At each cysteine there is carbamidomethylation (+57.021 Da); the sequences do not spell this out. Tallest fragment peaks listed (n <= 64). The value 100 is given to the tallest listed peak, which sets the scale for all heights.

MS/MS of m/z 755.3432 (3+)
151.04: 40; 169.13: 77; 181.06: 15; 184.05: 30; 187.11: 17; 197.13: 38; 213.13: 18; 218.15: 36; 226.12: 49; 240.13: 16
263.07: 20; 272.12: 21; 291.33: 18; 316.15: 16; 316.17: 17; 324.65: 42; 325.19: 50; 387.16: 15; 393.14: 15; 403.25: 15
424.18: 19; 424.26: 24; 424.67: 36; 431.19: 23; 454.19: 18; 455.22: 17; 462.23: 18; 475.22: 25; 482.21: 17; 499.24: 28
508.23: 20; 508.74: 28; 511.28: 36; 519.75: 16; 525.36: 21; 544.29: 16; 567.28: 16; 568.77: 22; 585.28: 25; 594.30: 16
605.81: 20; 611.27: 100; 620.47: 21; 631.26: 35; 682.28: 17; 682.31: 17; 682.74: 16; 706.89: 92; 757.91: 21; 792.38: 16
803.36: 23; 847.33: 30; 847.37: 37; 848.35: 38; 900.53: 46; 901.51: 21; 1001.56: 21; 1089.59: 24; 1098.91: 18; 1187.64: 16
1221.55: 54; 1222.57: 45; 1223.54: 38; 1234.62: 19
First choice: ESGPTLDM[+15.9949]PVPSSFNDVGQDR
Probability correct: 60%
Other candidates: none of these (40%)
Matched peaks: 611.27 [y11^2], 1221.55 [y11], 585.28 [b6], 803.36 [y7], 454.19 [b5-18], 682.31 [b7-18], 567.28 [b6-18]

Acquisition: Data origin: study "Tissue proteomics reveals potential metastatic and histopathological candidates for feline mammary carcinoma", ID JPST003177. Conditions of this sample: organism: Felis catus; health: feline mammary carcinoma. Proteins were cut into peptides with trypsin.